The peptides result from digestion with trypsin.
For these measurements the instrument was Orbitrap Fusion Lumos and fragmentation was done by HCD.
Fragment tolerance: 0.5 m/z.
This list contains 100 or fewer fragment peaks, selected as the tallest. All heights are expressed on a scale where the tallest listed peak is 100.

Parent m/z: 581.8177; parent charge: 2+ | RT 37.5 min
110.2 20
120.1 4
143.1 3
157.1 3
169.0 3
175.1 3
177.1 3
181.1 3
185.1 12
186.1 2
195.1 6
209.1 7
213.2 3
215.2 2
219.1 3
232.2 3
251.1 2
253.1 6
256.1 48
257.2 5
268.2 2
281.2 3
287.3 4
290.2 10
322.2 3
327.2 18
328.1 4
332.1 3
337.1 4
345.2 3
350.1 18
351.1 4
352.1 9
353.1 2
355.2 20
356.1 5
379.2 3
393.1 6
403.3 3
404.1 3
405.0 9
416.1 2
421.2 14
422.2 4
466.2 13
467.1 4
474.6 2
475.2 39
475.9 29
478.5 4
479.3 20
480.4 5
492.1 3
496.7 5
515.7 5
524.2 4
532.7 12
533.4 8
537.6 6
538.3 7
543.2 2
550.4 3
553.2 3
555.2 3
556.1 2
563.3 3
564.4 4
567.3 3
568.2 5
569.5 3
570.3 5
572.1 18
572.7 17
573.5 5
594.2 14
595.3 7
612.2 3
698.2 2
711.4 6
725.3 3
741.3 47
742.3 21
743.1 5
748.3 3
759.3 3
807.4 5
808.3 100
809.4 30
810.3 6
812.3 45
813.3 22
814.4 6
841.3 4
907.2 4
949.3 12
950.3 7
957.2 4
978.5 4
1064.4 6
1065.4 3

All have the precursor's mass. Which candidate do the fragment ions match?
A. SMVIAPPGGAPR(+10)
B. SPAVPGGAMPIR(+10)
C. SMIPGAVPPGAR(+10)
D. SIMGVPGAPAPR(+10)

Option B, SPAVPGGAMPIR(+10). Ion types: b and y; matched: 8 for A, 10 for B, 8 for C and 8 for D.

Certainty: 95%
Marked peaks: a2 = 157.1, y1 or b2 = 185.1, b3 = 256.1, y2-NH3 = 281.2, a4 = 327.2, b4-H2O = 337.1, b4 = 355.2, b4 M+1 = 356.1, y8++ = 405.0, prec-H2O++ = 572.7, y7 = 711.4, y8 = 808.3, y8 M+1 = 809.4